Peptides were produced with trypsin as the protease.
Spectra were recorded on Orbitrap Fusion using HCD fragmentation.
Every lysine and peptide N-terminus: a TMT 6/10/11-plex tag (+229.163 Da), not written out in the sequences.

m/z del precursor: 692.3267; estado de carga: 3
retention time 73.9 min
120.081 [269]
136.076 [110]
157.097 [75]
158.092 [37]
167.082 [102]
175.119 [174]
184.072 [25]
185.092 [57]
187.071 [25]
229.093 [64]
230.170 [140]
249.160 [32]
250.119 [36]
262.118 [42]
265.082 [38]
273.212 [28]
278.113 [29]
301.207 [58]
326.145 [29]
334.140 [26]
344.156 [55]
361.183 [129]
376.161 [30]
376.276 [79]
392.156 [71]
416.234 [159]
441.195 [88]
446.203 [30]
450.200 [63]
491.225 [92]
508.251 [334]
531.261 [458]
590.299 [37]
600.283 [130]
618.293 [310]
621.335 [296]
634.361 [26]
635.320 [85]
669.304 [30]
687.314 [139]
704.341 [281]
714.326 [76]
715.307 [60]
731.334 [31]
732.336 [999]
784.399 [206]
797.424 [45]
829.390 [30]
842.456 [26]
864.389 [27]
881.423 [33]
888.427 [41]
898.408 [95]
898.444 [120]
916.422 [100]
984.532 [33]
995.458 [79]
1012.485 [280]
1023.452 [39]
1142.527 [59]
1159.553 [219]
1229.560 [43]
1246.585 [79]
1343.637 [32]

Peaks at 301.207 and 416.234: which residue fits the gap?
Subtraction gives 115.027, which matches the residue mass of aspartate (D) (115.027).

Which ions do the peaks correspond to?
y1 +R = 175.119; y3 +GE = 361.183; y4 +F = 508.251; y5 +I = 621.335; y6 +Y = 784.399; y7 +N = 898.444; y8 +N = 1012.485; y9 +F = 1159.553; y10 +S = 1246.585; y11 +P = 1343.637; b1 +A = 301.207; b2 +D = 416.234; b3 +D = 531.261; b4 +S = 618.293; b5 +N = 732.336; b6 +P = 829.390; b7 +S = 916.422; y1-NH3 = 158.092; y3-NH3 = 344.156; y4-NH3 = 491.225; y7-NH3 = 881.423; y8-NH3 = 995.458; y9-NH3 = 1142.527; y10-NH3 = 1229.560; b4-H2O = 600.283; b5-H2O = 714.326; b5-NH3 = 715.307; b7-H2O = 898.408; a1 = 273.212; a4 = 590.299; a5 = 704.341; a7 = 888.427; int PS-CO = 157.097; int PS-H2O = 167.082; int PS = 185.092; int GE = 187.071; int NN = 229.093; int NY-CO = 250.119; int FN = 262.118; int NY = 278.113; int FGE = 334.140; int FNN = 376.161; int NNY = 392.156; int NPSF = 446.203; imm. F = 120.081; imm. Y = 136.076; whole tag = 230.170

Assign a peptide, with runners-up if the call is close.
ADDSNPSFNNYIFGER
Posterior probability: 99%

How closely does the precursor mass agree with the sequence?
Referenced to the computed m/z of 692.3271, the error is -0.6 ppm.

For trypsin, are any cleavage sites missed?
There are none.

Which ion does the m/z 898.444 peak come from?
What appears at m/z 898.444 is y7, namely the last 7 residues (NYIFGER), charge 1+.